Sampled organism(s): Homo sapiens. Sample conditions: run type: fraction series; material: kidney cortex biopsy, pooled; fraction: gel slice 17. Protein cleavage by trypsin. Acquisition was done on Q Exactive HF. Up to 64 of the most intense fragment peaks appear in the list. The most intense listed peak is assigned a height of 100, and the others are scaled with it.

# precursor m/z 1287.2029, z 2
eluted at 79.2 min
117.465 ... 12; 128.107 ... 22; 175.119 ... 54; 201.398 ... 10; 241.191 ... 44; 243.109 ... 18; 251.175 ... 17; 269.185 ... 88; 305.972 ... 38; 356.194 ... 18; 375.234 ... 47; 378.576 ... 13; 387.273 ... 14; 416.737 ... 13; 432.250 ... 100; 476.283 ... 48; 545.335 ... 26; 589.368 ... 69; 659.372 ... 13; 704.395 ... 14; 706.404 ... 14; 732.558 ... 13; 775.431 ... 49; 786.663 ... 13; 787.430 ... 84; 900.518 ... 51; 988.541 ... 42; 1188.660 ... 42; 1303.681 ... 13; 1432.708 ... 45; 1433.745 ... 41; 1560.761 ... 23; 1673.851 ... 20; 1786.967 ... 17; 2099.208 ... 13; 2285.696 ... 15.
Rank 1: (ac)-IIYLNQLLQEDSLNVADLTSLR, 85%
Theoretical neutral mass: 2572.3748 Da
Precursor mass error: +6.4 ppm
Backbone bonds with an ion: 16 of 21
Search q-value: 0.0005
Species: Homo sapiens
Measured neutral mass: 2572.391 Da
Fragment matches:
117.465 ... 12 [?]; 128.107 ... 22 [a1]; 175.119 ... 54 [y1]; 201.398 ... 10 [?]; 241.191 ... 44 [a2]; 243.109 ... 18 [internal NQ]; 251.175 ... 17 [b2-H2O]; 269.185 ... 88 [b2]; 305.972 ... 38 [?]; 356.194 ... 18 [internal LNQ]; 375.234 ... 47 [y3]; 378.576 ... 13 [?]; 387.273 ... 14 [?]; 416.737 ... 13 [?]; 432.250 ... 100 [b3]; 476.283 ... 48 [y4]; 545.335 ... 26 [b4]; 589.368 ... 69 [y5]; 659.372 ... 13 [b5]; 704.395 ... 14 [y6]; 706.404 ... 14 [?]; 732.558 ... 13 [?]; 775.431 ... 49 [y7]; 786.663 ... 13 [?]; 787.430 ... 84 [b6]; 900.518 ... 51 [b7]; 988.541 ... 42 [y9]; 1188.660 ... 42 [y11]; 1303.681 ... 13 [y12]; 1432.708 ... 45 [y13]; 1433.745 ... 41 [?]; 1560.761 ... 23 [?]; 1673.851 ... 20 [y15]; 1786.967 ... 17 [y16]; 2099.208 ... 13 [?]; 2285.696 ... 15 [?].